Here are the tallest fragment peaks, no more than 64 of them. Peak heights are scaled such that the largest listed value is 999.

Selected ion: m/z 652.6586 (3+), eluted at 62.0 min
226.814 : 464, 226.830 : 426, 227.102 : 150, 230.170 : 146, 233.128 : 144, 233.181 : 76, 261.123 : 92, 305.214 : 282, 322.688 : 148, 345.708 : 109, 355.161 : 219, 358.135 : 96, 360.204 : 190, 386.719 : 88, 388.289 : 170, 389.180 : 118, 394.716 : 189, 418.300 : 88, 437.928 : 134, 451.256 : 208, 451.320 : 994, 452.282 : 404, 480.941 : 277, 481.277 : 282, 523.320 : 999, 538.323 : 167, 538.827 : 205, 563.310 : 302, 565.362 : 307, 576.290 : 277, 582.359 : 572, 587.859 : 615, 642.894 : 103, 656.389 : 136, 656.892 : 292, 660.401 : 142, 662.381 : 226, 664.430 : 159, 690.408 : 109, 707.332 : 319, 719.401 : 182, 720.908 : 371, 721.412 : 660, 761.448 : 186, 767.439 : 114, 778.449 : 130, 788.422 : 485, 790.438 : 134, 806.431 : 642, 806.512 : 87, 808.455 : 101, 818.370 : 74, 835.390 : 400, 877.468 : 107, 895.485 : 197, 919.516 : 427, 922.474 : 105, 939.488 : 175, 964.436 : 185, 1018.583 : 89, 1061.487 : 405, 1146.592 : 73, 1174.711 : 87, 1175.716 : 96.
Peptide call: (tmtpro)-FAPTSSPEQMAMAQR, probability 0.99
Monoisotopic mass: 1954.9566 Da; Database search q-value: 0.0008; Measured neutral mass: 1954.954 Da; Stretches of unproven order: P3-S5, A11-R15
What each peak is: 305.214 cleaved tag; 355.161 PEQ internal; 452.282 b1; 523.320 b2; 576.290 y5; 707.332 y6; 790.438 b5-H2O; 808.455 b5; 818.370 y7-NH3; 835.390 y7; 877.468 b6-H2O; 895.485 b6; 964.436 y8; 1061.487 y9

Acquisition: Proteins were subjected to digestion with trypsin. Acquisition was done on Orbitrap Fusion Lumos.